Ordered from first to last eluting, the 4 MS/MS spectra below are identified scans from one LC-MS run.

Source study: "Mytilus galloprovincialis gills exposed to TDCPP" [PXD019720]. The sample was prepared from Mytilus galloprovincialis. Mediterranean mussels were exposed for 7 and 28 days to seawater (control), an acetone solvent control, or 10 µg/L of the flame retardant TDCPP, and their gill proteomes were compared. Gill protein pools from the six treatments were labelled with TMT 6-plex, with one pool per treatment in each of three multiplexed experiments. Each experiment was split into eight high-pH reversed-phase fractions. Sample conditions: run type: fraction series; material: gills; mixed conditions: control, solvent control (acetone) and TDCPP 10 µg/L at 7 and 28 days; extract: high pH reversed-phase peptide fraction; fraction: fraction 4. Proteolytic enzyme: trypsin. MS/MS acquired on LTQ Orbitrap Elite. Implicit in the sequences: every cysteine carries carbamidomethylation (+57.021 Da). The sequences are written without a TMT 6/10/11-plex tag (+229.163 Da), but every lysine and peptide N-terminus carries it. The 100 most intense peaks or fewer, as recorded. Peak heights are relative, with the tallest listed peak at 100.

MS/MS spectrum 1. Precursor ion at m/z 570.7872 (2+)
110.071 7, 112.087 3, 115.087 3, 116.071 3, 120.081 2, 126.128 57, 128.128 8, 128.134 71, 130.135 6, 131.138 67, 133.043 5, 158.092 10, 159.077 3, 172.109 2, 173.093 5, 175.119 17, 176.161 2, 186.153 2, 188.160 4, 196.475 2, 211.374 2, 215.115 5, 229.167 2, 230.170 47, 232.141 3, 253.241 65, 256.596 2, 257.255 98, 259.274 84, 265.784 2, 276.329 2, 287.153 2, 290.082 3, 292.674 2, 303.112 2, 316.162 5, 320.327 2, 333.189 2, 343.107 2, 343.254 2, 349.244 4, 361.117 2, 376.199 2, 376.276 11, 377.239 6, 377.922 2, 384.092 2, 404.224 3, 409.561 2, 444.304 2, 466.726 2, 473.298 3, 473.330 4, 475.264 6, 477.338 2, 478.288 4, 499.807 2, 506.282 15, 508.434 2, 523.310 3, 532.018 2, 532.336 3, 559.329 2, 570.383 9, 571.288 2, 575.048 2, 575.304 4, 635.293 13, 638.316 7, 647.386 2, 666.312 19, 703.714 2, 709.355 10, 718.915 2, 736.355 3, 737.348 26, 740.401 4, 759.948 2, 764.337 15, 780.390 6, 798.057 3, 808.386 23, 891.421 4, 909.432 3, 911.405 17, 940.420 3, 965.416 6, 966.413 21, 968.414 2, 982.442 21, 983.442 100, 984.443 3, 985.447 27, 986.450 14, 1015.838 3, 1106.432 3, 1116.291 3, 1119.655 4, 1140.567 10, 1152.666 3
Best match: FECAATGR
Chance of being right: 99%
Fragment assignments: 112.087: immonium R-NH3 | 120.081: immonium F | 126.128: reporter | 128.128: reporter | 128.134: reporter | 130.135: reporter | 131.138: reporter | 133.043: immonium C(cam) | 158.092: y1-NH3 | 175.119: y1 | 215.115: y2-NH3 | 230.170: intact tag | 232.141: y2 | 303.112: int(CAA) | 316.162: y3-NH3 | 333.189: y3 | 343.107: int(ECA-H2O) | 349.244: a1 | 361.117: int(ECA) | 377.239: b1 | 404.224: y4 | 475.264: y5 | 478.288: a2 | 506.282: b2 | 635.293: y6 | 638.316: a3 | 666.312: b3 | 709.355: a4 | 737.348: b4 | 764.337: y7 | 780.390: a5 | 808.386: b5 | 891.421: b6-H2O | 909.432: b6 | 1140.567: prec

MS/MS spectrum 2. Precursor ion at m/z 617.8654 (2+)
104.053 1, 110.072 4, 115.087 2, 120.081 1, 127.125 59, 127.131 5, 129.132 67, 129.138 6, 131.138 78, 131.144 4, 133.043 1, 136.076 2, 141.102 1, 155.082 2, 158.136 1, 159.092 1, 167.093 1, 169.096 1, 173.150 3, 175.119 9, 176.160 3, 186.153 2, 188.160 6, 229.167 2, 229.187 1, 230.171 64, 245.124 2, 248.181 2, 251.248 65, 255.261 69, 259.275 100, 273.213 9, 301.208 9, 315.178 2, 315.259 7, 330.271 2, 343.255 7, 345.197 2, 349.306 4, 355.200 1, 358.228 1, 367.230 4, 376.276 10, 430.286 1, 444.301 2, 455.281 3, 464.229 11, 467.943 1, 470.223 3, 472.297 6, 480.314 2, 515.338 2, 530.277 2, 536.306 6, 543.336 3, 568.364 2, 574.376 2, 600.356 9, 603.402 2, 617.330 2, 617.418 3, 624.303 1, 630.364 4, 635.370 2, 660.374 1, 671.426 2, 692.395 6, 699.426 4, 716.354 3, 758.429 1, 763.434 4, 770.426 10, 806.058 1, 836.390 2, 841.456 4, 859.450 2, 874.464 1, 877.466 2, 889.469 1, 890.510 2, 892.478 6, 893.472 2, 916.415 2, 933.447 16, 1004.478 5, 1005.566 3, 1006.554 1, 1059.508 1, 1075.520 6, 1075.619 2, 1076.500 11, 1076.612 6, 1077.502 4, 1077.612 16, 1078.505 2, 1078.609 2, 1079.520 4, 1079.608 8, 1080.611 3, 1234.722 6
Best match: IEAGVCK
Chance of being right: 90%
Fragment assignments: 127.125: reporter | 127.131: reporter | 129.132: reporter | 129.138: reporter | 131.138: reporter | 131.144: reporter | 133.043: immonium C(cam) | 230.171: intact tag | 315.259: a1 | 343.255: b1 | 376.276: y1 | 444.301: a2 | 472.297: b2 | 515.338: a3 | 536.306: y2 | 543.336: b3 | 600.356: b4 | 635.370: y3 | 671.426: a5 | 692.395: y4 | 699.426: b5 | 763.434: y5 | 859.450: b6 | 874.464: y6-H2O | 892.478: y6 | 1234.722: prec

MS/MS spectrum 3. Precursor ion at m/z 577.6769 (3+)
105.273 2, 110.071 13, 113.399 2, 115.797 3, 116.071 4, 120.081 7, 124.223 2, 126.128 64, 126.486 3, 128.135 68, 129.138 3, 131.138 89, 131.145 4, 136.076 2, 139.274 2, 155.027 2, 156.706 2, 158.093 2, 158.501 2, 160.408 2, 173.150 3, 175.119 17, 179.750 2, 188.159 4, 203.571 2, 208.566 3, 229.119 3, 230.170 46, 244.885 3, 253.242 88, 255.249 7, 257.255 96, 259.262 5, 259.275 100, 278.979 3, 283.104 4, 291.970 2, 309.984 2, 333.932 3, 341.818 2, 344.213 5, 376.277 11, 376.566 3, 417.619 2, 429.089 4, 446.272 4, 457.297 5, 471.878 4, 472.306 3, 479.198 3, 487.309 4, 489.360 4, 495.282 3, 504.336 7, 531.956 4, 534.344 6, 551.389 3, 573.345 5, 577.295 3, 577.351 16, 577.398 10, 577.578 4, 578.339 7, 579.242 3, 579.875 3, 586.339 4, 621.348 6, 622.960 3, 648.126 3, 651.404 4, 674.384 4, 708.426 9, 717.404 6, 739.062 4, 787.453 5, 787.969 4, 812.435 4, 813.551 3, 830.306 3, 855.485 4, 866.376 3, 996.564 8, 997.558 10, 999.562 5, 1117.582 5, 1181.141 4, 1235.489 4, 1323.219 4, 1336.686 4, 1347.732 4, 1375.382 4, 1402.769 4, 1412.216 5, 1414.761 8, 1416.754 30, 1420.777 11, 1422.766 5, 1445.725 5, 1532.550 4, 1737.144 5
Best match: NLENKVEVTAR
Chance of being right: 90%
Fragment assignments: 126.128: reporter | 128.135: reporter | 129.138: reporter | 131.138: reporter | 131.145: reporter | 158.093: y1-NH3 | 175.119: y1 | 230.170: intact tag | 344.213: b1 | 446.272: y4 | 457.297: b2 | 573.345: y8 2+ | 586.339: b3 | 674.384: y6

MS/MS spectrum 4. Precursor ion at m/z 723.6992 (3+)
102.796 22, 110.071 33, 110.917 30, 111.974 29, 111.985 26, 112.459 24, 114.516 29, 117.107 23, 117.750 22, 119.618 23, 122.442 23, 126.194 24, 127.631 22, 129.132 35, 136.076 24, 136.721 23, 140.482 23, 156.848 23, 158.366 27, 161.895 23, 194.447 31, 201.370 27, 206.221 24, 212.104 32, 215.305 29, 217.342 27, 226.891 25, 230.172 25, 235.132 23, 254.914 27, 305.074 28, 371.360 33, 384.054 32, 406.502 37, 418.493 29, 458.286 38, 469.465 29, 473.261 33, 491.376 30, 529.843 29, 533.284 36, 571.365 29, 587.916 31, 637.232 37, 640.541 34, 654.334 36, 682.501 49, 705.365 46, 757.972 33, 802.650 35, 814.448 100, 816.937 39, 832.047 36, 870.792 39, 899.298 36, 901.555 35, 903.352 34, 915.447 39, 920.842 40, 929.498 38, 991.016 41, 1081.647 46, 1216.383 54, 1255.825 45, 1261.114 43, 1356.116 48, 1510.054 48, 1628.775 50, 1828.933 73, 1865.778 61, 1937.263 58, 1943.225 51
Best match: DIIQDEPNYFTAPFNR
Chance of being right: 90%
Fragment assignments: 129.132: reporter | 136.076: immonium Y | 230.172: intact tag | 458.286: b2 | 533.284: y4 | 571.365: b3 | 705.365: y6 | 814.448: b5